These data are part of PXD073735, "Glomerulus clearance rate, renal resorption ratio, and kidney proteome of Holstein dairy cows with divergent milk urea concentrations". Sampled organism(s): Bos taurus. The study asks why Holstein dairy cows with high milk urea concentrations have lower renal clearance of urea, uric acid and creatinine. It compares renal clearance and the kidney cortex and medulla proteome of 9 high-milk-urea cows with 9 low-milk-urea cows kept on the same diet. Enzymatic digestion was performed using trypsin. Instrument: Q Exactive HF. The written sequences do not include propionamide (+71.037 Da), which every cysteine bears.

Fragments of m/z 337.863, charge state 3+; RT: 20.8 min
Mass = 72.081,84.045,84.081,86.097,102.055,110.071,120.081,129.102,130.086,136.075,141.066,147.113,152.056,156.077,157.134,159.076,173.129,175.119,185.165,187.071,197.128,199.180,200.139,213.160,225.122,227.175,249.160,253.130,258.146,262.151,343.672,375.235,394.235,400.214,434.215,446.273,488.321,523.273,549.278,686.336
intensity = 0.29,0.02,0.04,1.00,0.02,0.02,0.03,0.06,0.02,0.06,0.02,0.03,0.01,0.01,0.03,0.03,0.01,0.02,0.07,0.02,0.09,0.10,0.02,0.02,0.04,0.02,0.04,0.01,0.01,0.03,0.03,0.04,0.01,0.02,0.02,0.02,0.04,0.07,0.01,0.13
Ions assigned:
y1+ +R	175.119
y6+	686.336
y6++	343.672
y7++ +L	400.214
b2+ +VI	213.160
a2+	185.165
IL internal	227.175
immonium V	72.081
immonium E-H2O	84.045
immonium L/I	86.097
immonium E	102.055
Candidates, best first:
  VILGDELPR 0.25
Measured neutral mass: 1010.567 Da